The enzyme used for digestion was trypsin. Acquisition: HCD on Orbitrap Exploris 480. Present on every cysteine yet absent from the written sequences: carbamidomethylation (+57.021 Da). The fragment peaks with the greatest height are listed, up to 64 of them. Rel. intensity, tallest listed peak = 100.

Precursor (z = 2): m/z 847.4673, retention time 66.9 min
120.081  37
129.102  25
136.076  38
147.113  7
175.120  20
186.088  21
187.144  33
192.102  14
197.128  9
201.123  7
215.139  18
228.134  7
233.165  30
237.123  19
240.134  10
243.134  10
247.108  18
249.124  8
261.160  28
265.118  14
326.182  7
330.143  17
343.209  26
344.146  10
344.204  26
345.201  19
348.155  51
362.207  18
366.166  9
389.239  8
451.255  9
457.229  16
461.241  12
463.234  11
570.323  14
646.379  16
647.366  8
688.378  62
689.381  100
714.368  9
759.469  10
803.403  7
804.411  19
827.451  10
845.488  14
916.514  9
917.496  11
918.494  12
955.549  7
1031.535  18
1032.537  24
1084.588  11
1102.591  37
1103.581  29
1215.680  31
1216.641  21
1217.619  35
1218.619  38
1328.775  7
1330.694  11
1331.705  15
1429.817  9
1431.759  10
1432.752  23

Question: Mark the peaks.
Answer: b3-H2O = 348.155, imm Y = 136.076, y9 = 1102.591, y10 = 1215.680, a2 = 237.123, b2-H2O = 247.108, y5 = 646.379, IIDD internal = 457.229, b2 = 265.118, b4-H2O = 461.241, y9-H2O = 1084.588, IDD internal = 344.146, y6 = 759.469, y2-H2O = 243.134, y12 = 1429.817, b3 = 366.166, y3 = 389.239, y11 = 1328.775

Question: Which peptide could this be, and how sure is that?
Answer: YTTIIDDILKEKEI
Posterior probability: 0.99
Alternatives: none in contention

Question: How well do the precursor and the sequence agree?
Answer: Compared with the calculated m/z (847.4666), the error amounts to +0.9 ppm.

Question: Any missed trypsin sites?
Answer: Total missed: 2 (after K10 and K12).

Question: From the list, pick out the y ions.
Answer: y3, y5, y6, y9, y10, y11 and y12.

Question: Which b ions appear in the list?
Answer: b2 and b3.